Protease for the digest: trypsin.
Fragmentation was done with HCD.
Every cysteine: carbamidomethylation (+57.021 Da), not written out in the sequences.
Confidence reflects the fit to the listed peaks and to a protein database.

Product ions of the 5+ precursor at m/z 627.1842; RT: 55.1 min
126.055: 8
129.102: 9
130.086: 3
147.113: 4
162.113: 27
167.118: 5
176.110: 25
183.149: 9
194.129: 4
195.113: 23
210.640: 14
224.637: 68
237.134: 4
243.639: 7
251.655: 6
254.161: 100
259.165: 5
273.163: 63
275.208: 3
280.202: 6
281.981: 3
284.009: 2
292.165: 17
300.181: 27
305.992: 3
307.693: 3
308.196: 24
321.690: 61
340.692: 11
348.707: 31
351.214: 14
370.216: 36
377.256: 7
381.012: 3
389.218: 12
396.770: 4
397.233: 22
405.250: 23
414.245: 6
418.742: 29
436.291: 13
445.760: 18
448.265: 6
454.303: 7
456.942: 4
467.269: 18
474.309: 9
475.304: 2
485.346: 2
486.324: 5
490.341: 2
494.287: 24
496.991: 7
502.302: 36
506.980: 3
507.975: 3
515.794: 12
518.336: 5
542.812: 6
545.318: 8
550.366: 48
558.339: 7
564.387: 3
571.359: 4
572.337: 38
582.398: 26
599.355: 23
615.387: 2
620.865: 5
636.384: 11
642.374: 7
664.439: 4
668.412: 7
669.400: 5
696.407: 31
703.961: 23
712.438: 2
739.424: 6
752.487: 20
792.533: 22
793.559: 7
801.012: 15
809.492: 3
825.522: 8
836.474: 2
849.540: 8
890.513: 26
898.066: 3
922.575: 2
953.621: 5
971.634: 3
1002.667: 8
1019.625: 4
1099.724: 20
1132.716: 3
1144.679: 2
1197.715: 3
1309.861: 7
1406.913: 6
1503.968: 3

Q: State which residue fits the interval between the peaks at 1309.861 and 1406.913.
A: The gap equals 97.052 and corresponds to proline (P), which has a residue mass of 97.053.

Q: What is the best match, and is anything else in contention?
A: RPPPPPPPPPLPPPPPPPPLPPLPLPPLKK - 0.99

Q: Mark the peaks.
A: 129.102 [y1-H2O] | 130.086 [y1-NH3] | 147.113 [y1] | 167.118 [int. PP-CO] | 176.110 [b3²⁺] | 195.113 [int. PP] | 224.637 [b4²⁺] | 237.134 [b2-NH3] | 254.161 [b2] | 273.163 [b5²⁺] | 275.208 [y2] | 292.165 [int. PPP] | 308.196 [int. PPL] | 321.690 [b6²⁺] | 351.214 [b3] | 370.216 [b7²⁺] | 389.218 [int. PPPP] | 396.770 [y7²⁺] | 405.250 [int. PPPL] | 418.742 [b8²⁺] | 436.291 [int. PPLK] | 448.265 [b4] | 467.269 [b9²⁺] | 485.346 [y4] | 502.302 [int. PPPPL] | 515.794 [b10²⁺] | 518.336 [int. PLPPL] | 545.318 [b5] | 550.366 [y10²⁺] | 572.337 [b11²⁺] | 582.398 [y5] | 599.355 [int. PPPPPL] | 615.387 [int. PPLPPL] | 620.865 [b12²⁺] | 642.374 [b6] | 703.961 [y13²⁺] | 739.424 [b7] | 752.487 [y14²⁺] | 792.533 [y7] | 801.012 [y15²⁺] | 836.474 [b8] | 849.540 [y16²⁺] | 898.066 [y17²⁺] | 1002.667 [y9] | 1099.724 [y10] | 1309.861 [y12] | 1406.913 [y13] | 1503.968 [y14]

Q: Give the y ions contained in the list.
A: y1, y2, y4, y5, y7, y9, y10, y12, y13, y14, y15, y16 and y17.

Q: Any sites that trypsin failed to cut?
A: The enzyme failed to cut after K29, giving a count of 1.

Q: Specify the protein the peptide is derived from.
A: Tumor necrosis factor ligand superfamily member 6 (FASLG, P48023), residues 44 to 73.

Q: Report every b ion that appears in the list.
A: b2, b3, b4, b5, b6, b7, b8, b9, b10, b11 and b12.